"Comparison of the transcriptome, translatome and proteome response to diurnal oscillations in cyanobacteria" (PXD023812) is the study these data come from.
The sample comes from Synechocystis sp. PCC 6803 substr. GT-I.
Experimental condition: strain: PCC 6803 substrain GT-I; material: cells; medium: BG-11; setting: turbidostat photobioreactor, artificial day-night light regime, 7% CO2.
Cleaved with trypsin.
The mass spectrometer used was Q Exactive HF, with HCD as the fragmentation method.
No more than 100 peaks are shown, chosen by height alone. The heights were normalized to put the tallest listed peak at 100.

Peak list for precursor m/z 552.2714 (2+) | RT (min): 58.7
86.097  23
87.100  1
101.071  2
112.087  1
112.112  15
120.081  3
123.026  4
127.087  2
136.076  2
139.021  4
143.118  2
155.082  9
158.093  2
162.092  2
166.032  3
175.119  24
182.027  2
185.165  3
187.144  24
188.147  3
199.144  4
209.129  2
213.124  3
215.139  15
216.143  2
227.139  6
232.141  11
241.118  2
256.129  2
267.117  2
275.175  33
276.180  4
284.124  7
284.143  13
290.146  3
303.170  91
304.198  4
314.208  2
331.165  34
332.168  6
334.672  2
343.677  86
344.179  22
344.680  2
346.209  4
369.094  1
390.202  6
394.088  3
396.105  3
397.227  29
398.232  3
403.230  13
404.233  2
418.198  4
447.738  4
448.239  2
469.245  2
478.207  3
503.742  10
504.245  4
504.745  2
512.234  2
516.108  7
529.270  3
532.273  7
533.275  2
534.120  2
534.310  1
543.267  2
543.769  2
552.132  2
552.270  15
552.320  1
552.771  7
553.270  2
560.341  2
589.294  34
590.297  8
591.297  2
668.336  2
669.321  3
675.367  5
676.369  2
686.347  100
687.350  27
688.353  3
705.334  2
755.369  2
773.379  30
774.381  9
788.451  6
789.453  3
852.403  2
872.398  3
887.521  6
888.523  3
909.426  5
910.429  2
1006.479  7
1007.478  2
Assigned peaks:
175.119  y1
86.097  imm. L/I
552.270  prec++
232.141  y2
503.742  y9++
552.771  prec++ iso1
1006.479  y9
909.426  y8
504.245  y9++ iso1
478.207  y4
872.398  b8
120.081  imm. F
705.334  y6
543.267  prec-H2O++
1007.478  y9 iso1
504.745  y9++ iso2
910.429  y8 iso1
553.270  prec++ iso2
852.403  y7
158.093  y1-NH3
543.769  prec-H2O++ iso1
87.100  imm. L/I iso1
112.087  imm. R-NH3
Suggested sequence: PPGFNLMDGR - 90%
Mods: none
Error: +4.8 ppm
Explained intensity: 15%
Bond coverage: 7 of 9
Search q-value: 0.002
Species: Synechocystis sp.
Termini: one end was not made by the enzyme